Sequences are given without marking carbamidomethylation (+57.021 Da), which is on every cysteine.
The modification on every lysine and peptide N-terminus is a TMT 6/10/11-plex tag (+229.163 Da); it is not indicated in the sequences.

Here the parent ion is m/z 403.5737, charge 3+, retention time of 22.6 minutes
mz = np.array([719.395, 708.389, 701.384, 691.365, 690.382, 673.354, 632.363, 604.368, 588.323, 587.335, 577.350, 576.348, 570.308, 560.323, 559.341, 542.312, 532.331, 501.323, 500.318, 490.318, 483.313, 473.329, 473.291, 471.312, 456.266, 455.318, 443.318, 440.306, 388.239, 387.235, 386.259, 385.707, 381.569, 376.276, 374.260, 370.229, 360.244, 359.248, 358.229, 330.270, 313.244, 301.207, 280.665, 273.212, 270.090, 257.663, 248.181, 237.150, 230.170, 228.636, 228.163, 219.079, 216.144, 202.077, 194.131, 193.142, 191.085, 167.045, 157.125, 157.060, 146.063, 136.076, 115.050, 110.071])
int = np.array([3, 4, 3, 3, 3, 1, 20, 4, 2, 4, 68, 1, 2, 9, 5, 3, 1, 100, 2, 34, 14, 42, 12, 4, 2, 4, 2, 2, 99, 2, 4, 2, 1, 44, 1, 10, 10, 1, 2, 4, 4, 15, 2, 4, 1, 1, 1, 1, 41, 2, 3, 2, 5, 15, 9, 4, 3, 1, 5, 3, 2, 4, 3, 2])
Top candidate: ASIMSNK 99%
PTMs: only the fixed ones | Molecular formula: C46[13C]8H95N11[15N]2O15S | Calculated mass: 1207.7000 Da | Share of listed intensity explained: 83% | Bond coverage: 6 of 6 | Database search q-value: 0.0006 | Residues whose order the peaks leave open: none
Marked peaks: 191.09 int MS-CO, 219.08 int MS, 230.17 intact tag, 237.15 y2-NH3^2+, 273.21 a1, 280.67 y3-NH3^2+, 301.21 b1, 359.25 y1-NH3, 360.24 a2, 370.23 b2-H2O, 376.28 y1, 388.24 b2, 473.29 y2-NH3, 473.33 a3, 483.31 b3-H2O, 490.32 y2, 501.32 b3, 559.34 y3-H2O, 560.32 y3-NH3, 577.35 y3, 604.37 a4, 632.36 b4, 690.38 y4-H2O, 691.37 y4-NH3, 701.38 b5-H2O, 708.39 y4, 719.40 b5

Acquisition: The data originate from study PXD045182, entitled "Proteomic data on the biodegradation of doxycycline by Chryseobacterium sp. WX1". The sample was taken from Chryseobacterium sp. P567. Sample conditions: strain: WX1; material: cells; time: 24 h; medium: doxycycline degradation medium. Proteins were proteolysed with trypsin. Instrument: Orbitrap Exploris 480; fragmentation: HCD.